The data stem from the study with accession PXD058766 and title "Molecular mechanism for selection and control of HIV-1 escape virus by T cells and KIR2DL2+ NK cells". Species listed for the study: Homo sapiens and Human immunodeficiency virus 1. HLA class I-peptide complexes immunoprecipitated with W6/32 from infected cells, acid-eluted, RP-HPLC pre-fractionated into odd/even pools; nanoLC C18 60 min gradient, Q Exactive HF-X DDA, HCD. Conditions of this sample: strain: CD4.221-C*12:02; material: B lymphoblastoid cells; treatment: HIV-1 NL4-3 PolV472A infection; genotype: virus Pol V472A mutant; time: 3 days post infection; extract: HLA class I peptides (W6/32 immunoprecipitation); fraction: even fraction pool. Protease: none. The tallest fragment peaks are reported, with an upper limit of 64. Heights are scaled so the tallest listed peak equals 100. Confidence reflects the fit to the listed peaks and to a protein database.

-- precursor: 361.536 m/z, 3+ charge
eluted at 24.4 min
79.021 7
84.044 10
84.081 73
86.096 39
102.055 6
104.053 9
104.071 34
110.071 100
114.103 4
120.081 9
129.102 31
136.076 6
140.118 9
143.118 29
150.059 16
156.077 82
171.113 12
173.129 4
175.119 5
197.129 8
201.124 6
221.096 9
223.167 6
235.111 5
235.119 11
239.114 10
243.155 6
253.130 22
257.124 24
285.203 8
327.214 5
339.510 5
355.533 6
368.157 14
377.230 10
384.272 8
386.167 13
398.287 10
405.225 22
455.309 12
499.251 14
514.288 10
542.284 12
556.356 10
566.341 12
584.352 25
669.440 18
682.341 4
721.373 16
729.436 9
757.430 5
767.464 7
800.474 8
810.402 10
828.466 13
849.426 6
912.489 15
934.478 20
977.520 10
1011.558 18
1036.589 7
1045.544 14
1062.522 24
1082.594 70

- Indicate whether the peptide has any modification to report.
  No, none.

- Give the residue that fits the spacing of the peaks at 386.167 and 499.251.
  Here the gap is 113.084, a match for leucine or isoleucine (L/I) with its residue mass of 113.084.

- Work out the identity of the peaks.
  84.044 (immonium E-H2O), 84.081 (immonium K-NH3), 86.096 (immonium L/I), 102.055 (immonium E), 110.071 (immonium H), 143.118 (a_2), 156.077 (y_1), 171.113 (b_2), 239.114 (y_2-H2O), 257.124 (y_2), 285.203 (internal RK), 327.214 (b_3), 355.533 (precursor-H2O+++), 368.157 (y_3-H2O), 384.272 (internal VRK), 386.167 (y_3), 455.309 (b_4), 499.251 (y_4), 556.356 (a_5), 566.341 (b_5-H2O), 584.352 (b_5), 912.489 (y_7), 1011.558 (y_8), 1082.594 (precursor)

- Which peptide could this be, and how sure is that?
  AVRKEIETH (confidence 99%)

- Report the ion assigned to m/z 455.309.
  mz=455.309; ion=b_4; description=the first 4 residues (AVRK), charge 1+